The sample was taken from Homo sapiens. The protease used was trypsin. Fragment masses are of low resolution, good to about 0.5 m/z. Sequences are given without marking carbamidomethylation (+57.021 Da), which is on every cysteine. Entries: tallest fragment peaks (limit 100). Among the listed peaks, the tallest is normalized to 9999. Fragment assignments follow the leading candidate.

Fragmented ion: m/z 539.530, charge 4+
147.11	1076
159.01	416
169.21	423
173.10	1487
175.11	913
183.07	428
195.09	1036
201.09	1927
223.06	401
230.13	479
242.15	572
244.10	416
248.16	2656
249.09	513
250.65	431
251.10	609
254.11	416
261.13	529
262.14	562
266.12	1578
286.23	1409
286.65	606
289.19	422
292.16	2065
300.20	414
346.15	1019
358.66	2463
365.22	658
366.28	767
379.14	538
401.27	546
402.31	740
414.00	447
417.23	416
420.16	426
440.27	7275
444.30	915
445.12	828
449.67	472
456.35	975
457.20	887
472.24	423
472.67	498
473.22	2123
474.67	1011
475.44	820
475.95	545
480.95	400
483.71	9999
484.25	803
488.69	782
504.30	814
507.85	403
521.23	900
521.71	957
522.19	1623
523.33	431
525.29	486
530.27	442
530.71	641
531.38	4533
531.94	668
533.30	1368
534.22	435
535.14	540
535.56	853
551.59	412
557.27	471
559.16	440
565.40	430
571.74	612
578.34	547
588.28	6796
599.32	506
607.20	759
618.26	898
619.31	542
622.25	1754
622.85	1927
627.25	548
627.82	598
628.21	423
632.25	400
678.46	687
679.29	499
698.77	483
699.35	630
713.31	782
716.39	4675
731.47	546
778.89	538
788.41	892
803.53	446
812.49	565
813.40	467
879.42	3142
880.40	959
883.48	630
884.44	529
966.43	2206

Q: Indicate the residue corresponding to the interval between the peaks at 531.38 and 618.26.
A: A difference of 86.88 is observed; it matches serine (S), residue mass 87.03.

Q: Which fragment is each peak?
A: y(1) +K 147.11 | y(2) +T 248.16 | y(4) +PV 444.30 | y(5) +S 531.38 | y(6) +S 618.26 | y(7) +L 731.47 | y(8) +G 788.41 | b(2) +HK 266.12 | b(3) +V 365.22 | b(5) +YA 599.32

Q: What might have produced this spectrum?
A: HKVYACE[Methyl]VTHQGLSSPVTK, 0.90

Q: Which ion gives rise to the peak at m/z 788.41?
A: m/z: 788.41 | Ion: y(8) | Description: the last 8 residues (GLSSPVTK), charge 1+

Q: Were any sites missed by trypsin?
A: The sequence shows 1: after K2.